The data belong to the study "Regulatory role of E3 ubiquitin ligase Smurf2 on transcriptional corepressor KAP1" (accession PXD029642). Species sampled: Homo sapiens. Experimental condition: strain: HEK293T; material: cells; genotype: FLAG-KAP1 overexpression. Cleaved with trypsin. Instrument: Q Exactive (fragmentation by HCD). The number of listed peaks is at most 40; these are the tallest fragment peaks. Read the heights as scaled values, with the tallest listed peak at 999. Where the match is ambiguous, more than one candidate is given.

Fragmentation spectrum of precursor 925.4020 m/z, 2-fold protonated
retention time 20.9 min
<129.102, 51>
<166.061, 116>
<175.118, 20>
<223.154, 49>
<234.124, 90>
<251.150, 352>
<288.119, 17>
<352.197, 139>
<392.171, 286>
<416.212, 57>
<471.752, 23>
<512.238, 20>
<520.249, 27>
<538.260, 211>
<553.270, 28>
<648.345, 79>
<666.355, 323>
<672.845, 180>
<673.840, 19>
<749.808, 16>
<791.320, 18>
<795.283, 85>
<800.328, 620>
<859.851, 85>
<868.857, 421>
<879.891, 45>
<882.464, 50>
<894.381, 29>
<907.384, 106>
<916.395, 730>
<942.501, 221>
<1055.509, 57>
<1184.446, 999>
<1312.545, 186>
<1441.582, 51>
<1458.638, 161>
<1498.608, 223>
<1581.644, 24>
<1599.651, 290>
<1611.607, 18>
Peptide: IHTGEKPYEC(+57.02)QDC(+57.02)GR [0.85]
Mods: carbamidomethylation on C10 and carbamidomethylation on C13
Theoretical neutral mass: 1848.7883 Da
Precursor error: +0.6 ppm
Explained intensity: 85%
Bonds covered: 9 of 14
Residues whose order the peaks leave open: P7-E9, C10-D12, C13-G14
Ions assigned: 175.118 = y1+, 223.154 = a2+, 251.150 = b2+, 288.119 = int(TGE), 352.197 = b3+, 392.171 = y3+, 416.212 = int(TGEK), 520.249 = b5-H2O+, 538.260 = b5+, 648.345 = b6-H2O+, 666.355 = b6+, 749.808 = y12++, 791.320 = y13-H2O++, 795.283 = y6+, 800.328 = y13++, 859.851 = y14-H2O++, 868.857 = y14++, 916.395 = prec-H2O++, 1055.509 = b9+, 1184.446 = y9+, 1312.545 = y10+, 1441.582 = y11+, 1458.638 = b12+, 1498.608 = y12+, 1581.644 = y13-H2O+, 1599.651 = y13+